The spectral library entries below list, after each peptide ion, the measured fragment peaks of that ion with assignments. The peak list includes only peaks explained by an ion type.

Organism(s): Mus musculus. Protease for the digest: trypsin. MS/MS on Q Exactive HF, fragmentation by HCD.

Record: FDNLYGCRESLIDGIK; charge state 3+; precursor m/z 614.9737
848.420 | 177 <y15 2+>
839.910 | 87 <b15-H2O 2+>
790.909 | 221 <y14 2+>
782.391 | 52 <y14-NH3 2+>
781.898 | 15 <y14-H2O 2+>
733.884 | 111 <y13 2+>
677.344 | 313 <y12 2+>
668.837 | 23 <y12-NH3 2+>
640.410 | 22 <y6-H2O>
595.814 | 159 <y11 2+>
545.331 | 17 <y5>
432.247 | 50 <y4>
377.144 | 137 <b3>
343.161 | 23 <int. DNL>
342.203 | 15 <int. LID>
317.218 | 201 <y3>
263.103 | 164 <b2>
260.197 | 35 <y2>
235.107 | 173 <a2>
230.077 | 57 <int. DN>
229.118 | 27 <int. ID>
228.135 | 29 <int. NL>
201.124 | 25 <int. SL>
200.139 | 65 <int. NL-CO>
183.113 | 17 <int. SL-H2O>
147.113 | 274 <y1>
136.075 | 65 <imm. Y>
130.086 | 128 <y1-NH3>
129.102 | 160 <y1-H2O>
120.081 | 1000 <imm. F>
102.055 | 29 <imm. E>
Certainty: 0.99